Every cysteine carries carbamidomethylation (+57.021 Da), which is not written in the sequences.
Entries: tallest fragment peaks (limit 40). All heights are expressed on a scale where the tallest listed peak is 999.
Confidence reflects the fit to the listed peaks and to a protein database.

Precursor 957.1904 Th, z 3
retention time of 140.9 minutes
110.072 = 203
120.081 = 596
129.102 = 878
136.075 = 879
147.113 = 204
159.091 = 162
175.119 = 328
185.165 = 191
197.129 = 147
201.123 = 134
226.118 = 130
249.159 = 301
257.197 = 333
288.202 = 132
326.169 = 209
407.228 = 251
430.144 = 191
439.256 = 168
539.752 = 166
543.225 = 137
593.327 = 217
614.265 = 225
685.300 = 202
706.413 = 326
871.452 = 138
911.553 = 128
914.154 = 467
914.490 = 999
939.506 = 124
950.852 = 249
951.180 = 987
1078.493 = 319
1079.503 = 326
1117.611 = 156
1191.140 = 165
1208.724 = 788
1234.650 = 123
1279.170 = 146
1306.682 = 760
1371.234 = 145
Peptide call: KKGSSFQTVSAVFRENLNKLMTNLR with an M+1 precursor (very likely, 90%)
Formula: C125H210N38O37S | Intensity explained: 50% | Bond coverage: 7 of 24 | Protein: Myosin-13 (MYH13, Q9UKX3) | Protein's organism: Homo sapiens | Observed mass: 2868.549 Da (M+1 peak) | Residues whose order the peaks leave open: G3-S4, Q7-N23
Ions assigned: [(120.081, "Imm-F"), (129.102, "b2^2"), (175.119, "y1"), (257.197, "b2"), (288.202, "y2"), (871.452, "y23^3"), (914.154, "y24^3"), (914.490, "y24^3 13C"), (950.852, "precursor-H2O^3"), (951.180, "precursor-NH3^3"), (1117.611, "y19^2"), (1191.140, "y20^2"), (1234.650, "y21^2"), (1306.682, "y23^2")]

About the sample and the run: Sampled organism(s): Homo sapiens. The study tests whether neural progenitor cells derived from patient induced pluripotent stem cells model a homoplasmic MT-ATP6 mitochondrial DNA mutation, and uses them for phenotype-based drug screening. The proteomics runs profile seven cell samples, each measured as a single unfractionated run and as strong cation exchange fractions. Cleavage enzyme: trypsin. Precursors were fragmented using HCD.